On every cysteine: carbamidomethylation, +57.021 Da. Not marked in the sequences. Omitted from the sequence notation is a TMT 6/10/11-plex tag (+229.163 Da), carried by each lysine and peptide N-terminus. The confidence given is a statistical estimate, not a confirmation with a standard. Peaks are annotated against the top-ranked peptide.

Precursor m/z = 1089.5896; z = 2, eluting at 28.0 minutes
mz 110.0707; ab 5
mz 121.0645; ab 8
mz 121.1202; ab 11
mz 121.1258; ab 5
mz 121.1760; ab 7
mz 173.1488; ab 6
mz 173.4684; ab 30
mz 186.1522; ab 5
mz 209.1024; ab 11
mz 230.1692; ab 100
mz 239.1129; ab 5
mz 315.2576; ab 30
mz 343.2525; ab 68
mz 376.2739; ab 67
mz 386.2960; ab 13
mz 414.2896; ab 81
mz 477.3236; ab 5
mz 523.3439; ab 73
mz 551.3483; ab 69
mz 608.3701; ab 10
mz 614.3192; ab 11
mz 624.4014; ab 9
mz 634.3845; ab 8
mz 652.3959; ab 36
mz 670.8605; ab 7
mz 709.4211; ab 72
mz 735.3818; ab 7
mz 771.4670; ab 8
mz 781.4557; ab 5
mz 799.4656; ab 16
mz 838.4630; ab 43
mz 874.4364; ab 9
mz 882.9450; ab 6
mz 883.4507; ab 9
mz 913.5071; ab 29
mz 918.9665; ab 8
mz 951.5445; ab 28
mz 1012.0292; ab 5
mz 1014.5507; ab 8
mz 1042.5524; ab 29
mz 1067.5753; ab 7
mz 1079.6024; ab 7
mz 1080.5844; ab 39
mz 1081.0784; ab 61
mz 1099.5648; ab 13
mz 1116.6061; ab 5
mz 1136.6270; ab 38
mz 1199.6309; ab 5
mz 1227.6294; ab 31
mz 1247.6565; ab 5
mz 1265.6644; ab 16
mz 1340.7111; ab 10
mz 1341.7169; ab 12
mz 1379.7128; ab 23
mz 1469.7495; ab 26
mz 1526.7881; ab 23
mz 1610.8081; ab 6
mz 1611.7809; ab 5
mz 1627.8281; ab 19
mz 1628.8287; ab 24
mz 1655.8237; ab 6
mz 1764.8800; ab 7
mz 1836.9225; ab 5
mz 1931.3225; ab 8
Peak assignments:
mz,ion
110.0707,imm H
209.1024,internal AH
230.1692,tag ion
239.1129,internal HT
315.2576,a1
343.2525,b1
376.2739,y1
386.2960,a2
414.2896,b2
523.3439,y2
551.3483,b3
614.3192,b9++
624.4014,a4
634.3845,b4-H2O
652.3959,b4
670.8605,b10++
709.4211,y3
735.3818,b11++
771.4670,a5
781.4557,b5-H2O
799.4656,b5
838.4630,y4
874.4364,y12-NH3++
882.9450,y12++
883.4507,y12++ isotope
913.5071,b6
951.5445,y5
1014.5507,a7
1042.5524,b7
1079.6024,y6
1080.5844,parent-H2O++
1081.0784,parent-NH3++
1099.5648,b8
1136.6270,y7
1199.6309,a9
1227.6294,b9
1247.6565,y8-H2O
1265.6644,y8
1340.7111,b10
1341.7169,b10 isotope
1379.7128,y9
1469.7495,b11
1526.7881,y10
1610.8081,y11-NH3
1627.8281,y11
1628.8287,y11 isotope
1655.8237,b12
1764.8800,y12
Sequence: LAHTFNEGQIEWFK
Estimated confidence: very high, 99%
Mods: only the fixed ones | Elemental formula: C97[13C]8H154N22[15N]2O26 | Calculated monoisotopic mass: 2177.1675 Da | Mass error: -1.3 ppm | Cleavages seen: 13 of 13 | Protein match: Aconitate hydratase, mitochondrial (CTHT_0048840, G0SB45) | Residues: 737-750 | Precursor neutral mass: 2177.165 Da | Order taken from the database: none

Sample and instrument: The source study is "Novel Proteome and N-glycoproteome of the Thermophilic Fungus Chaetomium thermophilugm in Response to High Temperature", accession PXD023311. Sample origin: Thermochaetoides thermophila. Experimental condition: strain: CGMCC 3.17990; material: mycelium; medium: CCM medium; time: 3 days growth; temperature: 30, 50 and 55 °C mixed in one TMT set; fraction: 10. Digestion of the proteins employed trypsin. The instrument in this experiment was Q Exactive Plus; ions were fragmented by HCD.